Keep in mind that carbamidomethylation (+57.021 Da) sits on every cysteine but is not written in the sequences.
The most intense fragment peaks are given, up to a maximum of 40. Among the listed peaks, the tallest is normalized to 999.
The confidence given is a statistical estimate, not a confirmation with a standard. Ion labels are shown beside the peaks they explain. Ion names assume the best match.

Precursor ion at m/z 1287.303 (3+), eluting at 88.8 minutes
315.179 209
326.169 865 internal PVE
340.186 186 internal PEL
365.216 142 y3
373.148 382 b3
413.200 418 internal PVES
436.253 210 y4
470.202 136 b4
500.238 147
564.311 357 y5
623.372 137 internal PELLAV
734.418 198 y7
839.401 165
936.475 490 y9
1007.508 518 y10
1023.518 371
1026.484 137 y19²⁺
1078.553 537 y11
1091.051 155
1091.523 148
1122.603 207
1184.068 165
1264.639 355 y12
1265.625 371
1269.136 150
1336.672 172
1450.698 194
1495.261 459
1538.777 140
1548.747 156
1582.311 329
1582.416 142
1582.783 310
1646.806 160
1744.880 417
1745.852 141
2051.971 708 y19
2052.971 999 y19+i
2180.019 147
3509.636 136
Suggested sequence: DAWPVESSPELLAVWKPQYDVNAWAASDAVQAAFK
Reliability: 90%
PTMs: none
Molecular formula: C179H259N43O53
Calculated mass: 3858.8893 Da
Matched intensity: 58%
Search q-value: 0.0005
Protein's organism: Phaeodactylum tricornutum
Stretches of unproven order: D1-W3, V5-K16, P17-A23, S27-D28, A29-V30, A33-K35

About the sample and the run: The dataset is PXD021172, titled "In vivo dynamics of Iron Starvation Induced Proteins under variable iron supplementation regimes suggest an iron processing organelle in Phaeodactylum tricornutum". The specimen is from Phaeodactylum tricornutum. Sample conditions: material: cells. Enzymatic digestion was performed using trypsin. The instrument was Q Exactive Plus.